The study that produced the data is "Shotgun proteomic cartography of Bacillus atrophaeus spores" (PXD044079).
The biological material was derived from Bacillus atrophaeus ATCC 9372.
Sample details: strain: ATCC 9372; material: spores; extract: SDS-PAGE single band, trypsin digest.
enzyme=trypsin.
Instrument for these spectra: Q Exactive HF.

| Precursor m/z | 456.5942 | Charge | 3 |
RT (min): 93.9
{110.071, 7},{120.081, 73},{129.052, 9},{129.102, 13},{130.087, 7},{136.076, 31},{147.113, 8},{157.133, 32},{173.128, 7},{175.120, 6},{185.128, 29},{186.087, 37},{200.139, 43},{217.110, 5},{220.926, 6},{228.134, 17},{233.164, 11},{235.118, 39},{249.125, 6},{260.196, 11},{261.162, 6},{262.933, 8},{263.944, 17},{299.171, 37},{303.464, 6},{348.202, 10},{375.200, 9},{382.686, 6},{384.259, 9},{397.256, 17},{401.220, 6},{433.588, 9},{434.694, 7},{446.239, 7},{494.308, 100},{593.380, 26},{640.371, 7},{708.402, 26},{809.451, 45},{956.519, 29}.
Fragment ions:
* 110.071 = imm H
* 120.081 = imm F
* 129.102 = y1-H2O
* 130.087 = y1-NH3
* 147.113 = y1
* 157.133 = a2
* 185.128 = b2
* 186.087 = int. AN
* 200.139 = int. NL-CO
* 228.134 = int. NL
* 233.164 = int. LF-CO
* 235.118 = int. PH
* 249.125 = int. FT
* 260.196 = y2
* 261.162 = int. LF
* 299.171 = b3
* 348.202 = int. PHL
* 375.200 = int. NLF
* 397.256 = y3
* 446.239 = int. ANLF
* 494.308 = y4
* 593.380 = y5
* 708.402 = y6
* 809.451 = y7
* 956.519 = y8
Call: IANLFTDVPHLK
Match confidence: very strong, 99%
Molecular formula: C64H102N16O17
Precursor mass error: -0.1 ppm
Protein: ABC transporter membrane protein (BATR1942_02655, A0ABM5LUI9)
Measured neutral mass: 1366.761 Da